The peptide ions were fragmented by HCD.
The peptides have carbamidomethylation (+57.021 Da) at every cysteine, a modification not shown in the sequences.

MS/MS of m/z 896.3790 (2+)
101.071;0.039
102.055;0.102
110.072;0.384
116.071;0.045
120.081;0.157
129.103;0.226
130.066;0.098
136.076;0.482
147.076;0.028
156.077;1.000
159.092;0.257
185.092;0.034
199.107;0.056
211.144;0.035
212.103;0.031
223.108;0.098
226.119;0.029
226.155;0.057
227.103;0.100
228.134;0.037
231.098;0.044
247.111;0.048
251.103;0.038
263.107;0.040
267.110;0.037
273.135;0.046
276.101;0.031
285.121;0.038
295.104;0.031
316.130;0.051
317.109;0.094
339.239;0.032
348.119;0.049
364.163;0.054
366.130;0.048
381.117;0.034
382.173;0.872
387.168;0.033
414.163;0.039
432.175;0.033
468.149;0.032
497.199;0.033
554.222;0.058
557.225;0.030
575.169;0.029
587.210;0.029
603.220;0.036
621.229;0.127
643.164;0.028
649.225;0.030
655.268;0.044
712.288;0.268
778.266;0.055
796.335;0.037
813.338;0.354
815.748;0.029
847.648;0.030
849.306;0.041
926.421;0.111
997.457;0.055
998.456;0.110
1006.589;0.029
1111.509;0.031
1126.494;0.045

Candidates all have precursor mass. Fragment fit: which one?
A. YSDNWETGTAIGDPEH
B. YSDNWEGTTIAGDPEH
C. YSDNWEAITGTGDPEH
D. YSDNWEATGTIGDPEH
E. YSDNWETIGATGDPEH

It is C, YSDNWEAITGTGDPEH. b and y ions with a match: 9 for A, 9 for B, 13 for C, 10 for D and 10 for E.

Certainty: secure
Ion assignments:
156.077,y1
382.173,y3
136.076,immonium Y
110.072,immonium H
813.338,y8
712.288,y7
159.092,immonium W
926.421,y9
102.055,immonium E
227.103,int PE
223.108,a2
317.109,int SDN
554.222,y5
199.107,int PE-CO
997.457,y10
778.266,b6-NH3
364.163,y3-H2O
316.130,int WE
348.119,b3-H2O
366.130,b3
1126.494,y11
655.268,y6
849.306,b7-NH3
285.121,y2
251.103,b2
267.110,y2-H2O
387.168,int WEA
497.199,y4
649.225,b5-NH3